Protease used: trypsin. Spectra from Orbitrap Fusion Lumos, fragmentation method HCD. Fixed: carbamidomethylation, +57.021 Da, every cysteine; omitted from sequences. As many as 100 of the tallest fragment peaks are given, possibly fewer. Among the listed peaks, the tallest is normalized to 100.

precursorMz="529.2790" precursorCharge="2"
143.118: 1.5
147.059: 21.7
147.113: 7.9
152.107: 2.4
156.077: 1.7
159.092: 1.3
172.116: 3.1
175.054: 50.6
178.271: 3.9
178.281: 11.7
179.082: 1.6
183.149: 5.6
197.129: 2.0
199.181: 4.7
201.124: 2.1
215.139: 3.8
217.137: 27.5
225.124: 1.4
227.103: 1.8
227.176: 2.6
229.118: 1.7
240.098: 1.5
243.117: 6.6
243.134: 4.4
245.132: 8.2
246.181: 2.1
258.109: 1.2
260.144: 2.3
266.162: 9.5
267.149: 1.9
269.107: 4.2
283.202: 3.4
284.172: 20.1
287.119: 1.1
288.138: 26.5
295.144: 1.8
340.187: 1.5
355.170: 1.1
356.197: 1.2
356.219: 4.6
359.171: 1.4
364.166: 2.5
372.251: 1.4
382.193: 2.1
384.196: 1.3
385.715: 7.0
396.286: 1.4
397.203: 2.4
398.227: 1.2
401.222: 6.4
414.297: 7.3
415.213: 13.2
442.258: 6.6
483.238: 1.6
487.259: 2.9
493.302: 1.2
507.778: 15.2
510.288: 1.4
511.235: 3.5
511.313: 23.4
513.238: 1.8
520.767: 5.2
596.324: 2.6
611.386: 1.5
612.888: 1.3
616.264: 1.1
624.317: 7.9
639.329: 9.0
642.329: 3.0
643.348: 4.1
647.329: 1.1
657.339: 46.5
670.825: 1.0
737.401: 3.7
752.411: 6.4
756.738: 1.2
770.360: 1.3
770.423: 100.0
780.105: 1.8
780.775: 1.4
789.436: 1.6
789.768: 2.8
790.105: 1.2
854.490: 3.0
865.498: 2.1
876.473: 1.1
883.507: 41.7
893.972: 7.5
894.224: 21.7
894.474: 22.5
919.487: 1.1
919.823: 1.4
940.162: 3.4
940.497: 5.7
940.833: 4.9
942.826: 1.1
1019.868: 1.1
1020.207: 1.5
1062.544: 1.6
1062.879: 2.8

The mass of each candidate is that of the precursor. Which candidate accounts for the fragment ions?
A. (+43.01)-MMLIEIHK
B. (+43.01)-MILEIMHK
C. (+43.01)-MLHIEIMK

It's B: (+43.01)-MILEIMHK. For the b and y ions, the match counts are 5 for A, 12 for B and 7 for C.

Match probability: 0.90
Ion assignments: a1 at 147.059, y1 at 147.113, b1 at 175.054, int IL-CO at 199.181, int LE-CO at 215.139, int IM-CO at 217.137, int LE-H2O at 225.124, int IL at 227.176, int LE at 243.134, int IM at 245.132, a2 at 260.144, y2-H2O at 266.162, int MH at 269.107, y2 at 284.172, b2 at 288.138, int ILE at 356.219, int IMH at 382.193, y6++ at 385.715, y3-H2O at 397.203, b3 at 401.222, y3 at 415.213, y7++ at 442.258, int LEIM at 487.259, y4-H2O at 510.288, int EIMH at 511.235, p-NH3++ at 520.767, y5-H2O at 639.329, b5 at 643.348, y5 at 657.339, y6-H2O at 752.411, y6 at 770.423, y7-H2O at 865.498, y7 at 883.507